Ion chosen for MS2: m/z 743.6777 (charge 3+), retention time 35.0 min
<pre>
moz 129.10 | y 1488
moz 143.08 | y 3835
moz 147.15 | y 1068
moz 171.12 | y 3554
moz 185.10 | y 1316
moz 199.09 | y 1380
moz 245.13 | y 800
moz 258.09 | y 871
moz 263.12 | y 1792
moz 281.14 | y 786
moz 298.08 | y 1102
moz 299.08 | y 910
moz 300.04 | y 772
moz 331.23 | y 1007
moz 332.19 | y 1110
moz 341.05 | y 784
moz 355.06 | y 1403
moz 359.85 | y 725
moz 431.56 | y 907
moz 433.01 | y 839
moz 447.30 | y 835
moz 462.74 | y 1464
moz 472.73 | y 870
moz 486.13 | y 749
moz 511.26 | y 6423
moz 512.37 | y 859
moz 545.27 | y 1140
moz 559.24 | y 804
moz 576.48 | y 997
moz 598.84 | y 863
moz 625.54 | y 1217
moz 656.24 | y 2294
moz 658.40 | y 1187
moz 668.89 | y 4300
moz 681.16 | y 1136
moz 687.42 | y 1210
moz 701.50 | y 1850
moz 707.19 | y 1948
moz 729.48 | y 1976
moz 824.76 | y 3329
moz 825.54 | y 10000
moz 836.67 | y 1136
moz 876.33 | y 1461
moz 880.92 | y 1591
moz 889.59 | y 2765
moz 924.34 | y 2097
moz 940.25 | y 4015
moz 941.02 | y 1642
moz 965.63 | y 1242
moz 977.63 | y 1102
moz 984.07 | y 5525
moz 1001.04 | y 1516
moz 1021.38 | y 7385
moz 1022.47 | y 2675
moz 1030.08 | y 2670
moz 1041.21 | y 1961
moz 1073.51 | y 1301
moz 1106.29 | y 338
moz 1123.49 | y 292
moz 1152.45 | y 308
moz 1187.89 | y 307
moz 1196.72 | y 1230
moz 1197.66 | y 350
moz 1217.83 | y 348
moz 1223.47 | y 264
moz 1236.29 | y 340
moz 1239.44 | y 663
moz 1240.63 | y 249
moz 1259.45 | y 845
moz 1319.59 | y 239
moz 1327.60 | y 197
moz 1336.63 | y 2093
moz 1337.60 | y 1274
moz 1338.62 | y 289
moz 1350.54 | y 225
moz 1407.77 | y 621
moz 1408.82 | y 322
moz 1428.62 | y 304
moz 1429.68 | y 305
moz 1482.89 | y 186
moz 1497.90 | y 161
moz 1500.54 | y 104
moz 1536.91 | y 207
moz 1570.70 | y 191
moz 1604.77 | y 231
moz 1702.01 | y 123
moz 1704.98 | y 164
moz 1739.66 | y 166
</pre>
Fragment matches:
143.08  a2
171.12  b2
258.09  b3
331.23  a4
341.05  b4-H2O
447.30  b9++
462.74  y7++
511.26  y8++
559.24  y4
668.89  y11++
876.33  b9-NH3
924.34  y7
977.63  y17-H2O++
1021.38  y8
1022.47  y8 13C
1030.08  y18++
1152.45  y9
1239.44  y10
1240.63  y10 13C
1319.59  y11-NH3
1336.63  y11
1337.60  y11 13C
1407.77  y12
1408.82  y12 13C
Putative peptide: VASTNDSFAPSMPPMHQQQR (prob. 99%)
Monoisotopic mass: 2228.0103 Da; Explained intensity: 38%; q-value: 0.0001; Measured neutral mass: 2228.011 Da

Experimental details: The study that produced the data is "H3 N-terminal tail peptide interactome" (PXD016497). The sample material stems from Xenopus laevis. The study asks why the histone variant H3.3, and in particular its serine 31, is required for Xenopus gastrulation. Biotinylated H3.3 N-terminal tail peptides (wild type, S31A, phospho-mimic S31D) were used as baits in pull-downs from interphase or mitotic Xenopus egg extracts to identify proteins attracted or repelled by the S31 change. Sample details: material: egg extract; extract: biotinylated H3.3 N-terminal tail peptide pull-down, streptavidin beads. The peptides come from proteins digested with trypsin. Spectra from Orbitrap Fusion, fragmentation method HCD. Fragment masses are of low resolution, good to about 0.5 m/z.